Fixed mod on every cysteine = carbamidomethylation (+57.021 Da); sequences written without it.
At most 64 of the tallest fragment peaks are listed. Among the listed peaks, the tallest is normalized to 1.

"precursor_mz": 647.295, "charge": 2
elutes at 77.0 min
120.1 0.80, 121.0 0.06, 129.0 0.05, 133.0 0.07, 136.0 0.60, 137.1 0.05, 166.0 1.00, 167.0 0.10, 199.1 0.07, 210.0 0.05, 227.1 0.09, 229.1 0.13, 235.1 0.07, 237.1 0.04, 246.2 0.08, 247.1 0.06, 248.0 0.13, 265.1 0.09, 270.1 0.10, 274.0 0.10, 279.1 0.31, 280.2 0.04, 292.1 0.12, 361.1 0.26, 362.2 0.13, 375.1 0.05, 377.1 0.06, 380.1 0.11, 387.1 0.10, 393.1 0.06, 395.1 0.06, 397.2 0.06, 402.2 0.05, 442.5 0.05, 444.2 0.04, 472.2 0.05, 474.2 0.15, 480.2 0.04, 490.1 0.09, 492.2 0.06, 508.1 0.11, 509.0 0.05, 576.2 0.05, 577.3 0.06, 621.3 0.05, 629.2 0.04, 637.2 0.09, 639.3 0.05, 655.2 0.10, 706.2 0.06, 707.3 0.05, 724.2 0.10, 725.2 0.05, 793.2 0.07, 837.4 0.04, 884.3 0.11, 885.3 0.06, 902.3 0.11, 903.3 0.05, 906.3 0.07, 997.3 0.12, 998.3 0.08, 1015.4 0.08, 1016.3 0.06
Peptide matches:
#1 GAYTDFSCLLF (confidence 99%)
Elemental formula: C60H84N12O18S | Calculated monoisotopic mass: 1292.5747 Da | Bonds covered: 8 of 10 | Protein: Ribonucleoside-diphosphate reductase small chain 2 (RNR4, P49723) | Residues: 221-231 | Peptide ends: one end was not made by the enzyme
Peak labels: 166.0 = y1, 120.1 = imm. F, 136.0 = imm. Y, 279.1 = y2, 997.3 = b9-H2O, 292.1 = b3, 884.3 = b8-H2O, 902.3 = b8, 508.1 = b5, 655.2 = b6, 724.2 = b7-H2O, 274.0 = b3-H2O, 637.2 = b6-H2O, 490.1 = b5-H2O, 998.3 = b9-H2O M+1, 1015.4 = b9, 393.1 = b4, 1016.3 = b9 M+1, 885.3 = b8-H2O M+1, 129.0 = b2, 375.1 = b4-H2O, 903.3 = b8 M+1, 725.2 = b7-H2O M+1, 621.3 = y5-H2O, 639.3 = y5, 480.2 = a5

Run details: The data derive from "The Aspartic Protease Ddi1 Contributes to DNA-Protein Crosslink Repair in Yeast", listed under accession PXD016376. The specimen is from Saccharomyces cerevisiae. Experimental condition: material: chromatin fraction. The protein sample was treated with trypsin for digestion. The fragmentation method was HCD, and the measurements were made on Orbitrap Fusion. Expect fragment mass errors of up to 0.5 m/z.